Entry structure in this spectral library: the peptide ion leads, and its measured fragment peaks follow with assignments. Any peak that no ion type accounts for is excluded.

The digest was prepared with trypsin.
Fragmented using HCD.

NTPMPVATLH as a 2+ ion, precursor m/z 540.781
1. 104.053 | 46 "Imm-M"
2. 110.071 | 35 "Imm-H"
3. 156.077 | 75 "y1+"
4. 188.103 | 60 "a2+"
5. 216.098 | 28 "b2+"
6. 268.166 | 25 "internal PVA"
7. 269.161 | 14 "y2+"
8. 295.140 | 14 "b3-H2O+"
9. 313.151 | 9 "b3+"
10. 319.187 | 40 "y6++"
11. 369.213 | 26 "internal PVAT"
12. 370.209 | 20 "y3+"
13. 441.246 | 23 "y4+"
14. 482.298 | 19 "internal PVATL"
15. 496.260 | 8 "internal PMPVA"
16. 597.307 | 8 "internal PMPVAT"
17. 637.368 | 100 "y6+"
18. 768.409 | 12 "y7+"
19. 865.459 | 24 "y8+"
Estimated confidence: 0.99

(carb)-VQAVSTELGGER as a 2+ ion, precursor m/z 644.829
1. 101.071 | 31 "Imm-Q"
2. 115.087 | 20 "a1+"
3. 143.081 | 13 "b1+"
4. 175.119 | 33 "y1+"
5. 271.140 | 58 "b2+"
6. 342.177 | 53 "b3+"
7. 418.207 | 14 "y4+"
8. 441.245 | 10 "b4+"
9. 531.288 | 17 "y5+"
10. 660.332 | 11 "y6+"
11. 761.380 | 19 "y7+"
12. 848.411 | 100 "y8+"
13. 947.481 | 51 "y9+"
14. 1018.518 | 52 "y10+"
Estimated confidence: 0.90